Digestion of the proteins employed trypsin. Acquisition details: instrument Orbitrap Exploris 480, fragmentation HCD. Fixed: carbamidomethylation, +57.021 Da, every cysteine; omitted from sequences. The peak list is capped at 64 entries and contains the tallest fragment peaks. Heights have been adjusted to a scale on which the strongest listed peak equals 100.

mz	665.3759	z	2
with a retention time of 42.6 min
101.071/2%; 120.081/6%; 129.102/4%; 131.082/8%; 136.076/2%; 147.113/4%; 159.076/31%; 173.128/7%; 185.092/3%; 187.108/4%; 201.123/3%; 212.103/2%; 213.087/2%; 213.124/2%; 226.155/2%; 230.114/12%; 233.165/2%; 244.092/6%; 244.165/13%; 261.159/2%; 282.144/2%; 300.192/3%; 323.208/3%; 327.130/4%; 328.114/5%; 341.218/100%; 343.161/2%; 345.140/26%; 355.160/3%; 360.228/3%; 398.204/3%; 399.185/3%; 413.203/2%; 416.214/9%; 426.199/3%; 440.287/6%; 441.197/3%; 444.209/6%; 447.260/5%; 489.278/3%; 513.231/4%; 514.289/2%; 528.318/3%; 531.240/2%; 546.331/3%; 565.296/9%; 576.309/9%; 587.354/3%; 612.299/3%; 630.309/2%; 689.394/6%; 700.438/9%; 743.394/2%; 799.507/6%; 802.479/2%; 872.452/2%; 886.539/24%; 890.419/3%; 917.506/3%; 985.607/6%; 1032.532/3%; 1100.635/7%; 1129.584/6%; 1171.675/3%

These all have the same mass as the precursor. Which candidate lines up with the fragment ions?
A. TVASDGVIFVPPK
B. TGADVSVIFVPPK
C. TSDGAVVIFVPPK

B

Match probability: 0.99
Labelled peaks: immonium F at 120.081, y1-H2O at 129.102, a2 at 131.082, y1 at 147.113, b2 at 159.076, internal VS at 187.108, b3-H2O at 212.103, y2-H2O at 226.155, b3 at 230.114, internal IF-CO at 233.165, internal GAD at 244.092, y2 at 244.165, internal IF at 261.159, internal SVI at 300.192, y3-H2O at 323.208, b4-H2O at 327.130, y3 at 341.218, internal GADV at 343.161, b4 at 345.140, internal VIF at 360.228, a5 at 416.214, b5-H2O at 426.199, y4 at 440.287, b5 at 444.209, internal SVIF at 447.260, b6-H2O at 513.231, b6 at 531.240, y5 at 587.354, b7-H2O at 612.299, b7 at 630.309, y6 at 700.438, b8 at 743.394, y7 at 799.507, b9-H2O at 872.452, y8 at 886.539, y9 at 985.607, y10 at 1100.635, y11 at 1171.675